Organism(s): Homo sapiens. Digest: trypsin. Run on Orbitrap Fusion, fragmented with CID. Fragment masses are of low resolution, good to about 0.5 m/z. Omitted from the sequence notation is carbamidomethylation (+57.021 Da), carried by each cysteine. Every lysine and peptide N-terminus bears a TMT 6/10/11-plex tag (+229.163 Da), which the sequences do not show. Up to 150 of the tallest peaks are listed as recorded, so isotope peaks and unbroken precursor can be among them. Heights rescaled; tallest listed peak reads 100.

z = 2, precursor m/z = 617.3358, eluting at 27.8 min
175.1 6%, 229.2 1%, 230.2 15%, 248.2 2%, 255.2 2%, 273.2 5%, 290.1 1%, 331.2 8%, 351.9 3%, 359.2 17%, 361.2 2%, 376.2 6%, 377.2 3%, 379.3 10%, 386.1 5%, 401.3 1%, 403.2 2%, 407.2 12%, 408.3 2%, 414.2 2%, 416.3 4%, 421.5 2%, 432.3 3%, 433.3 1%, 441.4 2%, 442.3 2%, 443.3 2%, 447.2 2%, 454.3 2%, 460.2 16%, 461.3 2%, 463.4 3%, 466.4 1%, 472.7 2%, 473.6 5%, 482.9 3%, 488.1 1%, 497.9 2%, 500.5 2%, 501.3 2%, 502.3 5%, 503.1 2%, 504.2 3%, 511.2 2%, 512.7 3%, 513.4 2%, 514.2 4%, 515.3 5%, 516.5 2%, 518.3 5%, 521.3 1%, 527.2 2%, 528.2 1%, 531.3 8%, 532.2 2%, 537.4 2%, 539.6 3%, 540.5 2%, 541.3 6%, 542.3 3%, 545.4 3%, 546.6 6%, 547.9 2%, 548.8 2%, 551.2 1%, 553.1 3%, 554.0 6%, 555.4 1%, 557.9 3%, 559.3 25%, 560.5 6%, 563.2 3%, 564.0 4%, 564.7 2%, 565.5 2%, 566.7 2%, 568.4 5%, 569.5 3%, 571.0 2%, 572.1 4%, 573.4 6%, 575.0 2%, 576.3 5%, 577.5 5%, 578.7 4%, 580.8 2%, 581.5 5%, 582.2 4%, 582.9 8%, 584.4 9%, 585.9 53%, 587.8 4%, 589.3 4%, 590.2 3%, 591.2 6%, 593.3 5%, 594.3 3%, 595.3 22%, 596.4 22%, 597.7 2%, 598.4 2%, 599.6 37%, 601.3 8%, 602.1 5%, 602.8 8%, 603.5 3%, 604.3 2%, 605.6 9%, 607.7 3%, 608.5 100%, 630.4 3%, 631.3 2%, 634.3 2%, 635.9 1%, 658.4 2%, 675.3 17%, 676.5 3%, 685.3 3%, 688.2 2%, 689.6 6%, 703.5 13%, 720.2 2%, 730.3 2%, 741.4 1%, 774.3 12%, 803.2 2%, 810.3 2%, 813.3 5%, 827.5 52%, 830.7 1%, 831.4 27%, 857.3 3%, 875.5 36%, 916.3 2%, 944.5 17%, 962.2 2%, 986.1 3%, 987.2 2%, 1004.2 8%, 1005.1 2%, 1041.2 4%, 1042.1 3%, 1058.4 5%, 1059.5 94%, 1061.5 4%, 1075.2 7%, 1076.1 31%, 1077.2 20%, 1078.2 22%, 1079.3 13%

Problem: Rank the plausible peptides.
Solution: ETVGSQLDR
Estimated confidence: 0.99

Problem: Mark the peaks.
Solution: y1 175.1 | y4 531.3 | y6 675.3 | y7 774.3 | y8 875.5 | b1 359.2 | b2 460.2 | b3 559.3 | b5 703.5 | b6 831.4 | b7 944.5 | b8 1059.5 | y4-17 514.2 | y5-17 601.3 | b3-18 541.3 | a1 331.2 | a2 432.3 | prec-18^2+ 608.5 | b2 M+1 461.3 | y4 M+1 532.2 | b3 M+1 560.5

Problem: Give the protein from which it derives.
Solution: Zinc finger homeobox protein 4 (ZFHX4, Q86UP3), residues 2992 to 3000.